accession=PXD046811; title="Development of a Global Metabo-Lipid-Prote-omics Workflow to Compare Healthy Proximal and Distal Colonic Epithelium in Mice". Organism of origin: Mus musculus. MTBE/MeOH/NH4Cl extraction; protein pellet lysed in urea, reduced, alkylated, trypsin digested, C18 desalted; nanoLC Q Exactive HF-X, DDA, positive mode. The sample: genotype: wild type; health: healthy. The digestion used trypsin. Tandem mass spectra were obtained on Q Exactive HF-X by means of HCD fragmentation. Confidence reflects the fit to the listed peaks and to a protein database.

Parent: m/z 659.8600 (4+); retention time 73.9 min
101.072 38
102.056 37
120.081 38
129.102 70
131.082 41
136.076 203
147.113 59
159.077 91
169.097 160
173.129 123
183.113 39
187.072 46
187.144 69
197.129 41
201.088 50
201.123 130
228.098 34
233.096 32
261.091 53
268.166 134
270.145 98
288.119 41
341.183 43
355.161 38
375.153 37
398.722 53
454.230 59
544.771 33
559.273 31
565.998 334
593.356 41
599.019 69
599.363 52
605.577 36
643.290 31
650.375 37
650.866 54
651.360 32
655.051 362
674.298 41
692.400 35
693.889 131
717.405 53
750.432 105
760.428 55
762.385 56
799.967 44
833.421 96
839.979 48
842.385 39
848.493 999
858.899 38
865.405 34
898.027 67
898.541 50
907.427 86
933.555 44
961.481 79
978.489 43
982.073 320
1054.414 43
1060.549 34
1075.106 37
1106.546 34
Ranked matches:
1. LSSAEGEPAVPVLSNHRPPQPLKGR (confidence 90%)
Molecular formula: C115H190N36O35
Error: -3.2 ppm
Matched intensity: 70%
From protein: Carbonic anhydrase 1 (Ca1, P13634)
Location: 231-255
What each peak is: 848.49 is y15(2+), 655.05 is y18(3+), 566.00 is y15(3+), 982.07 is y18(2+), 169.10 is internal PA, 268.17 is internal PAV, 693.89 is y12(2+), 201.12 is b2, 173.13 is a2, 750.43 is y13(2+), 270.15 is b3-H2O, 159.08 is internal SA, 599.02 is y16(3+), 898.03 is y16(2+), 201.09 is internal AE, 839.98 is y15-NH3(2+), 187.07 is internal EG, 799.97 is y14(2+), 933.56 is y17(2+), 341.18 is b4-H2O, 288.12 is internal SAE, 197.13 is internal VP, 593.36 is y10(2+), 674.30 is b7, 131.08 is internal SA-CO, 183.11 is b2-H2O, 842.39 is b9, 101.07 is Imm-Q, 355.16 is internal GEPA, 102.06 is Imm-E, 650.38 is y11(2+), 1075.11 is y20(2+), 375.15 is internal SSAE